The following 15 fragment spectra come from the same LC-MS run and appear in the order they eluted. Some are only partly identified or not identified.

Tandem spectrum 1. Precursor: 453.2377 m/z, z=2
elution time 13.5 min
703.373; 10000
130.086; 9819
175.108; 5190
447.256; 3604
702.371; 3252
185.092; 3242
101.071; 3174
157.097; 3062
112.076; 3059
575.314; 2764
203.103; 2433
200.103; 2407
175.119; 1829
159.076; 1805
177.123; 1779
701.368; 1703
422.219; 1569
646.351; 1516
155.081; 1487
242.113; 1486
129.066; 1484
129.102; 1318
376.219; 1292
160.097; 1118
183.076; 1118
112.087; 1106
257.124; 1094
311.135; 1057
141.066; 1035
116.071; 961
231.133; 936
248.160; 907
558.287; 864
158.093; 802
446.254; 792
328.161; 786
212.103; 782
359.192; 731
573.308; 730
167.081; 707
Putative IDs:
#1 TTGAQAQAR at M+2 (confidence 60%)
Peak assignments: {"101.071": "imm(Q)", "112.087": "imm(R-NH3)", "158.093": "y1-NH3", "175.108": "a2", "175.119": "y1", "185.092": "b2-H2O", "203.103": "b2", "242.113": "b3-H2O", "257.124": "internal-GAQ", "328.161": "internal-QAQ", "573.308": "y5", "701.368": "y7", "702.371": "y7 iso1", "703.373": "y7 iso2"}

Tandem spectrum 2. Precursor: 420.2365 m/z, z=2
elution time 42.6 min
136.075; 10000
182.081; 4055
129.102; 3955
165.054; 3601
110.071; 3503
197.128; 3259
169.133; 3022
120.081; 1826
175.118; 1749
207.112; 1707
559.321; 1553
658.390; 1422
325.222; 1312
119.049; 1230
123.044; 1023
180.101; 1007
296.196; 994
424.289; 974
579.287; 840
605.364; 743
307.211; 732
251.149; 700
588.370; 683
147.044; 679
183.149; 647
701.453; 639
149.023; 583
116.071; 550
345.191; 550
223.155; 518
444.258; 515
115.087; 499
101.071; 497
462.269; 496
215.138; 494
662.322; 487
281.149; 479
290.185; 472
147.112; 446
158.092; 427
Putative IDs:
#1 AYKPVVY (confidence 85%)
Peak assignments: {"136.075": "imm(Y)", "182.081": "y1", "207.112": "a2", "281.149": "y2", "296.196": "internal-PVV", "325.222": "internal-KPV", "345.191": "b3-H2O", "424.289": "internal-KPVV", "559.321": "b5", "605.364": "y5", "658.390": "b6"}

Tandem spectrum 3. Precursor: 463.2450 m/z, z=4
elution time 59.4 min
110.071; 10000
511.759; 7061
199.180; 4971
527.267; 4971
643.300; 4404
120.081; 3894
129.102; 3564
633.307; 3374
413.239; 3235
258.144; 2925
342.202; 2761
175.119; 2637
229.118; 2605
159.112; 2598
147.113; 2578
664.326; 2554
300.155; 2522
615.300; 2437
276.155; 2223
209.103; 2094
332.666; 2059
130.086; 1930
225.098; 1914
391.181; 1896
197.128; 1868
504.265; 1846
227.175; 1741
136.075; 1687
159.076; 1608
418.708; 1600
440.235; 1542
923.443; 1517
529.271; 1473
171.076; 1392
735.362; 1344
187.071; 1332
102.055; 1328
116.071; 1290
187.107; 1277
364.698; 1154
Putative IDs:
#1 IIDAIDSVVSTAHSHQR at M+1 (confidence 99%)
Peak assignments: {"110.071": "imm(H)", "159.076": "internal-DA-CO", "159.112": "internal-SV-CO", "175.119": "y1", "187.071": "internal-DA", "187.107": "internal-SV", "199.180": "a2", "209.103": "internal-AH", "225.098": "internal-HS", "227.175": "b2", "229.118": "internal-ID", "300.155": "internal-IDA", "332.666": "y5++", "342.202": "b3", "413.239": "b4", "418.708": "y7++", "440.235": "y3", "511.759": "y9++", "527.267": "y4", "664.326": "y5", "735.362": "y6", "923.443": "y8"}

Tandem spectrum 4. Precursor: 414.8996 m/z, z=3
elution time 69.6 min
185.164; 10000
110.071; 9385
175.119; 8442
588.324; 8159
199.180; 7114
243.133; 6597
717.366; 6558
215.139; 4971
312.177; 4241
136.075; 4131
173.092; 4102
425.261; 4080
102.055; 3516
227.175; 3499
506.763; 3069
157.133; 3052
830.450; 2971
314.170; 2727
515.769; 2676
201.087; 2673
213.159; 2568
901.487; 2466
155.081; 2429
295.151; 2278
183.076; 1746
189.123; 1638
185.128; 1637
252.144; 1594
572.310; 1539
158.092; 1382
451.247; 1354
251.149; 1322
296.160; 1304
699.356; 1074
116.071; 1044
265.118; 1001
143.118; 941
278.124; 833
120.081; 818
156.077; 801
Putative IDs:
#1 VLEALEYLHR (confidence 99%)
Peak assignments: {"102.055": "imm(E)", "110.071": "imm(H)", "136.075": "imm(Y)", "157.133": "internal-AL-CO", "158.092": "y1-NH3", "173.092": "internal-EA-CO", "175.119": "y1", "183.076": "internal-EA-H2O", "185.128": "internal-AL", "185.164": "a2", "201.087": "internal-EA", "213.159": "b2", "215.139": "internal-LE-CO", "243.133": "internal-LE", "251.149": "internal-LH", "295.151": "y2-NH3", "296.160": "internal-LEA-H2O", "312.177": "y2", "314.170": "internal-LEA", "425.261": "y3", "451.247": "y7++", "506.763": "y8-H2O++", "515.769": "y8++", "572.310": "y9++", "588.324": "y4", "699.356": "y5-H2O", "717.366": "y5", "830.450": "y6", "901.487": "y7"}

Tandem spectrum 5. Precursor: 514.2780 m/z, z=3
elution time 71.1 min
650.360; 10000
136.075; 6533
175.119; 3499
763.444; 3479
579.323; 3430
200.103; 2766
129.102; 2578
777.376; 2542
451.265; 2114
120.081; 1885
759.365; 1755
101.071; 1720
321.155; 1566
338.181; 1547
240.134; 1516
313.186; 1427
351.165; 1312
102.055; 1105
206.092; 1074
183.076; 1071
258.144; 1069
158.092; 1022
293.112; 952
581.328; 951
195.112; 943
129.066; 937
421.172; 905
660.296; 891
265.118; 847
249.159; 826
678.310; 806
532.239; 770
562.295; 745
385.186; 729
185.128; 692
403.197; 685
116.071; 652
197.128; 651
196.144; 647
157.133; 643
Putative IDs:
#1 EKYEQVIAQLYR at M+1 (confidence 99%)
Peak assignments: {"101.071": "imm(Q)", "102.055": "a1", "136.075": "imm(Y)", "157.133": "internal-IA-CO", "158.092": "y1-NH3", "175.119": "y1", "185.128": "internal-IA", "200.103": "internal-AQ", "240.134": "b2-H2O", "258.144": "b2", "265.118": "internal-YE-CO", "293.112": "internal-YE", "313.186": "internal-IAQ", "321.155": "y2-NH3", "338.181": "y2", "403.197": "b3-H2O", "421.172": "internal-YEQ", "451.265": "y3", "532.239": "b4-H2O", "562.295": "y4-NH3", "579.323": "y4", "650.360": "y5", "660.296": "b5-H2O", "678.310": "b5", "759.365": "b6-H2O", "763.444": "y6", "777.376": "b6"}

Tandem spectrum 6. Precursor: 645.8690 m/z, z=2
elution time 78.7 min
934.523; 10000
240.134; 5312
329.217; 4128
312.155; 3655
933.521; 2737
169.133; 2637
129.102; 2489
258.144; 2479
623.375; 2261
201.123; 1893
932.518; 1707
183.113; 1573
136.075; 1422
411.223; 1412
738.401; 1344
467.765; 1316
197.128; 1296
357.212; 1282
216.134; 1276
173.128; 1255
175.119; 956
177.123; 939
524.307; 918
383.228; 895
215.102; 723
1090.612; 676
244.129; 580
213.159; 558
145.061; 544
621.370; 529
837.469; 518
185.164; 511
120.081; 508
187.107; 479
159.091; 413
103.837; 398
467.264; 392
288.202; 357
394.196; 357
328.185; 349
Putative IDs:
#1 ISGVPVDVLYAR at M+2 (confidence 75%)
Peak assignments: {"136.075": "imm(Y)", "173.128": "a2", "175.119": "y1", "183.113": "b2-H2O", "201.123": "b2", "240.134": "b3-H2O", "244.129": "internal-SGV", "258.144": "b3", "312.155": "internal-PVD", "328.185": "internal-DVL", "329.217": "a4", "357.212": "b4", "411.223": "internal-VPVD", "524.307": "internal-PVDVL", "621.370": "y5", "932.518": "y8", "933.521": "y8 iso1", "934.523": "y8 iso2"}

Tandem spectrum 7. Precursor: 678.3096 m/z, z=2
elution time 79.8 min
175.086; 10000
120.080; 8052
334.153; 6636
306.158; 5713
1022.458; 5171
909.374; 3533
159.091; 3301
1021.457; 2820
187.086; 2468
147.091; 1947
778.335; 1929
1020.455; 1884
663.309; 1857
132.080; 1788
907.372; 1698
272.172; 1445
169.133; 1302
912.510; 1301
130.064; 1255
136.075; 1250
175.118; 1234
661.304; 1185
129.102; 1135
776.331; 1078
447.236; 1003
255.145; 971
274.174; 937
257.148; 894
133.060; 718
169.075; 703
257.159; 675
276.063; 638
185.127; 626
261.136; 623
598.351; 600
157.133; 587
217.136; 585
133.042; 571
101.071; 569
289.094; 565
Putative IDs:
#1 FWLMDC(cam)QTPR at M+2 (confidence 99%)
Peak assignments: {"101.071": "imm(Q)", "120.080": "imm(F)", "133.042": "imm(C(cam))", "159.091": "imm(W)", "175.118": "y1", "255.145": "y2-NH3", "272.172": "y2", "276.063": "internal-DC(cam)", "289.094": "internal-C(cam)Q", "306.158": "a2", "334.153": "b2", "447.236": "b3", "661.304": "y5", "776.331": "y6", "907.372": "y7", "1020.455": "y8", "1021.457": "y8 iso1", "1022.458": "y8 iso2"}

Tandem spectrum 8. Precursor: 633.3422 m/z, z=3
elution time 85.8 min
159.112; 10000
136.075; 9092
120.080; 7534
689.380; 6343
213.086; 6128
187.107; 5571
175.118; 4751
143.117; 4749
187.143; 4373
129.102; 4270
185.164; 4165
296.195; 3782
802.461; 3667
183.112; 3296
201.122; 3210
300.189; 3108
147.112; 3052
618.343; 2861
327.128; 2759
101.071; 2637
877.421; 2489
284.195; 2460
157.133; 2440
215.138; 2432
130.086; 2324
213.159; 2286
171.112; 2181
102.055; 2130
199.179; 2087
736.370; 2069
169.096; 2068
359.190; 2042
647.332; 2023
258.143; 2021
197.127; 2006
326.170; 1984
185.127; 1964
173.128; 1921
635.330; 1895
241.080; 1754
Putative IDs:
#1 SVLVEENPDIIALQETK (confidence 90%)
Peak assignments: {"101.071": "imm(Q)", "102.055": "imm(E)", "129.102": "y1-H2O", "130.086": "y1-NH3", "147.112": "y1", "159.112": "a2", "169.096": "b2-H2O", "187.107": "b2", "300.189": "b3", "326.170": "internal-PDI", "327.128": "internal-NPD", "359.190": "y3-H2O", "618.343": "y5", "689.380": "y6", "802.461": "y7"}

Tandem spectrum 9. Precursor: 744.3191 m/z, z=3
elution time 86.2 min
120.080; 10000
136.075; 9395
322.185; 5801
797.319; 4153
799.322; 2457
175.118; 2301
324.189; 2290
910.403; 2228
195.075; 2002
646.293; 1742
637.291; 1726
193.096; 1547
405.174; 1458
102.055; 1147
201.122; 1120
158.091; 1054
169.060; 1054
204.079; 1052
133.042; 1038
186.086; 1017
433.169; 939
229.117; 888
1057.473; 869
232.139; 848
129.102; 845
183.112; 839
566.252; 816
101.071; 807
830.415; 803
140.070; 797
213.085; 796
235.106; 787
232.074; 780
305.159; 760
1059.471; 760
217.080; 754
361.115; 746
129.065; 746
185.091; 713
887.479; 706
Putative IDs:
#1 ETGYYTGSEGQFLC(cam)AEDFR at M+1 (confidence 90%)
Peak assignments: {"101.071": "imm(Q)", "102.055": "a1", "120.080": "imm(F)", "133.042": "imm(C(cam))", "136.075": "imm(Y)", "158.091": "y1-NH3", "175.118": "y1", "186.086": "internal-GQ", "204.079": "internal-C(cam)A-CO", "213.085": "b2-H2O", "217.080": "internal-SE", "232.074": "internal-C(cam)A", "305.159": "y2-NH3", "322.185": "y2", "361.115": "internal-C(cam)AE", "433.169": "b4-H2O", "566.252": "y4", "637.291": "y5", "797.319": "y6", "910.403": "y7", "1057.473": "y8"}

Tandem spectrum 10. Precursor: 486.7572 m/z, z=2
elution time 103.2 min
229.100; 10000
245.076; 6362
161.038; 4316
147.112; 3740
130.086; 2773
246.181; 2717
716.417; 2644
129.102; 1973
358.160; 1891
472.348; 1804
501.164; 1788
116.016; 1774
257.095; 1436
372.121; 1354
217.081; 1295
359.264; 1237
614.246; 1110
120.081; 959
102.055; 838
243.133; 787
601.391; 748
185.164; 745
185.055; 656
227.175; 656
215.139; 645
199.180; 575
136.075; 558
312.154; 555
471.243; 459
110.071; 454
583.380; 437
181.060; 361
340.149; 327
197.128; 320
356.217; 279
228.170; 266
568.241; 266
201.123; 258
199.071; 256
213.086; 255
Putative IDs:
#1 C(pyrocam)IDELLVK (confidence 75%)
Peak assignments: {"102.055": "imm(E)", "116.016": "a1", "129.102": "y1-H2O", "130.086": "y1-NH3", "147.112": "y1", "199.180": "internal-LL-CO", "215.139": "internal-EL-CO", "217.081": "internal-DE-CO", "227.175": "internal-LL", "228.170": "y2-H2O", "229.100": "a2", "243.133": "internal-EL", "245.076": "internal-DE", "246.181": "y2", "257.095": "b2", "340.149": "internal-IDE-H2O", "356.217": "internal-ELL", "358.160": "internal-IDE", "359.264": "y3", "372.121": "b3", "471.243": "internal-IDEL", "472.348": "y4", "501.164": "b4", "583.380": "y5-H2O", "601.391": "y5", "614.246": "b5", "716.417": "y6"}

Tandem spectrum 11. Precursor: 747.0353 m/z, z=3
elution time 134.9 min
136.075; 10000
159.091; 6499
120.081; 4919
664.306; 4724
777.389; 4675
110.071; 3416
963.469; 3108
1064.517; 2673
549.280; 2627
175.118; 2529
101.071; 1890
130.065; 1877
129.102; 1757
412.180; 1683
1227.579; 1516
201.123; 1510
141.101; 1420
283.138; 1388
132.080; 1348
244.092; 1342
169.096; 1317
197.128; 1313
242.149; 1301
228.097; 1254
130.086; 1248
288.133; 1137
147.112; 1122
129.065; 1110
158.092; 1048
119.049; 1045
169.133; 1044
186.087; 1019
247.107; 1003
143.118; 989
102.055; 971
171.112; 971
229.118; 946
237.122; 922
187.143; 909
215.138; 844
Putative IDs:
#1 GSTPANELQIYTWLDC(cam)TLR at M+1 (confidence 90%)
Peak assignments: {"101.071": "imm(Q)", "102.055": "imm(E)", "136.075": "imm(Y)", "141.101": "internal-PA-CO", "158.092": "y1-NH3", "159.091": "imm(W)", "169.096": "internal-PA", "175.118": "y1", "186.087": "internal-AN", "187.143": "internal-TL-CO", "197.128": "internal-TL-H2O", "201.123": "internal-LD-CO", "215.138": "internal-TL", "228.097": "b3-H2O", "229.118": "internal-LD", "242.149": "internal-LQ", "244.092": "internal-NE", "283.138": "internal-PAN", "288.133": "internal-TW", "412.180": "internal-PANE", "549.280": "y4", "664.306": "y5", "777.389": "y6", "963.469": "y7", "1064.517": "y8", "1227.579": "y9"}

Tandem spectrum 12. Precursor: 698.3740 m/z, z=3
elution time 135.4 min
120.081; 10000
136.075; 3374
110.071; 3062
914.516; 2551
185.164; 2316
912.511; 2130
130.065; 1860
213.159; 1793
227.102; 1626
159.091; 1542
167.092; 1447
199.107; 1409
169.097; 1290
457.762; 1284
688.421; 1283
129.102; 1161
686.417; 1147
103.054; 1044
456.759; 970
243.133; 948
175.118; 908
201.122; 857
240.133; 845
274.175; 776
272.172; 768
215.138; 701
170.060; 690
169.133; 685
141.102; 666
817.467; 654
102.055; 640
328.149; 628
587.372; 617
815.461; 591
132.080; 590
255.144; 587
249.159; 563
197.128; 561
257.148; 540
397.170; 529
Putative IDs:
#1 VIIEYLDDAFPETSILPR at M+2 (confidence 90%)
Peak assignments: {"102.055": "imm(E)", "120.081": "imm(F)", "136.075": "imm(Y)", "175.118": "y1", "185.164": "a2", "199.107": "internal-PE-CO", "201.122": "internal-SI", "213.159": "b2", "215.138": "internal-IE-CO", "227.102": "internal-PE", "243.133": "internal-IE", "255.144": "y2-NH3", "272.172": "y2", "328.149": "internal-PET", "456.759": "y8++", "686.417": "y6", "815.461": "y7", "912.511": "y8"}

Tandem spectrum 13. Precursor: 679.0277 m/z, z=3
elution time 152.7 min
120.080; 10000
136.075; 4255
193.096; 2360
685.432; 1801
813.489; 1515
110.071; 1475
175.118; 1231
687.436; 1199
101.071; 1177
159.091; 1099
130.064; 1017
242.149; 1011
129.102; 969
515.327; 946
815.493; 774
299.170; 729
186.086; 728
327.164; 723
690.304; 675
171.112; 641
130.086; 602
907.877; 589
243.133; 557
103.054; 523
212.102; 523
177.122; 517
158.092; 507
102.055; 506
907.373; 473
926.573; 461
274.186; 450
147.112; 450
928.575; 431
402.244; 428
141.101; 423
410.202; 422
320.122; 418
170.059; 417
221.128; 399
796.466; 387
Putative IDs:
#1 DGFPTQTFDVIQGLLQVR at M+1 (confidence 90%)
Peak assignments: {"101.071": "imm(Q)", "120.080": "imm(F)", "158.092": "y1-NH3", "171.112": "internal-GL", "175.118": "y1", "186.086": "internal-QG", "242.149": "internal-IQ", "274.186": "y2", "299.170": "internal-IQG", "320.122": "b3", "327.164": "internal-PTQ", "402.244": "y3", "515.327": "y4", "685.432": "y6", "690.304": "internal-PTQTFD", "796.466": "y7-NH3", "813.489": "y7", "926.573": "y8"}

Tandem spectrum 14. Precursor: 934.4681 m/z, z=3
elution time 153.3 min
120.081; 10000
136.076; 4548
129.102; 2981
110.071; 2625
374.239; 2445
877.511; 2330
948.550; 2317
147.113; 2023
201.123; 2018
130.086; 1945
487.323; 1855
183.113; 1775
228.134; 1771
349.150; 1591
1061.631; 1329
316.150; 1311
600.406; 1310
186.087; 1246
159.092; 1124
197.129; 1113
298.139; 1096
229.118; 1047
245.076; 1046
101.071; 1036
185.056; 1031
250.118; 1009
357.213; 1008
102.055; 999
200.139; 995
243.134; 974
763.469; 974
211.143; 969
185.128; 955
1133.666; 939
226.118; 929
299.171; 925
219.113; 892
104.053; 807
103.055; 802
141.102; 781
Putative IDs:
#1 LSDVDKDGMLDSDEFALANYLINLK at M+2 (confidence 90%)
Peak assignments: {"102.055": "imm(E)", "104.053": "imm(M)", "120.081": "imm(F)", "129.102": "y1-H2O", "130.086": "y1-NH3", "136.076": "imm(Y)", "147.113": "y1", "183.113": "b2-H2O", "185.128": "internal-AL", "186.087": "internal-AN", "200.139": "internal-IN-CO", "201.123": "b2", "219.113": "internal-FA", "228.134": "internal-IN", "229.118": "internal-LD", "245.076": "internal-DE", "298.139": "b3-H2O", "299.171": "internal-LAN", "316.150": "b3", "349.150": "internal-ANY", "357.213": "y3-NH3", "374.239": "y3", "487.323": "y4", "600.406": "y5", "763.469": "y6", "877.511": "y7", "948.550": "y8", "1061.631": "y9"}

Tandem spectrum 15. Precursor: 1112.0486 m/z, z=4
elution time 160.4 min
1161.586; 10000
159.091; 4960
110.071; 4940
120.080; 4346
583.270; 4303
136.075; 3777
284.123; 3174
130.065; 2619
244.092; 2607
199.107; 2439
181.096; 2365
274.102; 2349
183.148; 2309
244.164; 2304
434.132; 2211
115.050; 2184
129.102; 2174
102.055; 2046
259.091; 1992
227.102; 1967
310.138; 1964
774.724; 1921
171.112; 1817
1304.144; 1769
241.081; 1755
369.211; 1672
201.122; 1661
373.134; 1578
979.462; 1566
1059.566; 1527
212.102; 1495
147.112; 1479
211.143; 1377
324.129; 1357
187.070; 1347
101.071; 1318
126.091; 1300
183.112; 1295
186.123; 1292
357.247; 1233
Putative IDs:
#1 GGEEPLPEGIWWLLC(cam)TGDIPTEAQTTAISKEWAAH(cam)ADLPK (confidence 25%)
#2 GGEEPLPEGIWWLLC(cam)TGDIPTEAQTTAISK(cam)EWAAHADLPK (confidence 10%)
Positional isomers that this scan does not fully resolve.
Peak assignments under the best match: {"101.071": "imm(Q)", "102.055": "imm(E)", "110.071": "imm(H)", "115.050": "b2", "129.102": "y1-H2O", "147.112": "y1", "159.091": "imm(W)", "171.112": "internal-GI", "181.096": "internal-PT-H2O", "183.112": "internal-IS-H2O", "183.148": "internal-PL-CO", "187.070": "internal-GE", "199.107": "internal-PT", "201.122": "internal-IS", "211.143": "internal-PL", "227.102": "internal-EP", "241.081": "internal-EE-H2O", "244.092": "b3", "244.164": "y2", "259.091": "internal-EE", "274.102": "internal-TGD", "284.123": "internal-PEG", "357.247": "y3", "373.134": "b4", "434.132": "internal-C(cam)TGD", "583.270": "b6", "774.724": "y21+++", "979.462": "b10", "1161.586": "y21++", "1304.144": "y24++"}

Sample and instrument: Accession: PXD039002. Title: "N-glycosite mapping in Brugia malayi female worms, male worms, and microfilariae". Species sampled: Brugia malayi. The study maps N-linked glycosylation sites across the proteome of the filarial parasite Brugia malayi at three host stages: adult female worms, adult male worms and microfilariae. Tryptic peptides were deglycosylated with PNGase F in 18O water, either without enrichment (total) or after Fbs1-GYR enrichment of N-glycopeptides. Each stage sample was a pooled lysate analysed in technical triplicate. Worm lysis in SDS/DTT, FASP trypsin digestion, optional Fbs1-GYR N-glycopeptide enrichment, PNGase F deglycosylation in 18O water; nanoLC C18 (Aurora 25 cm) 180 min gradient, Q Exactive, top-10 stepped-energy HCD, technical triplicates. Sample details: material: microfilariae; time: microfilariae; treatment: PNGase F deglycosylation in 18O water; extract: total tryptic peptides (no enrichment). Proteins were subjected to digestion with trypsin. Fragment spectra were generated by HCD and measured on Q Exactive.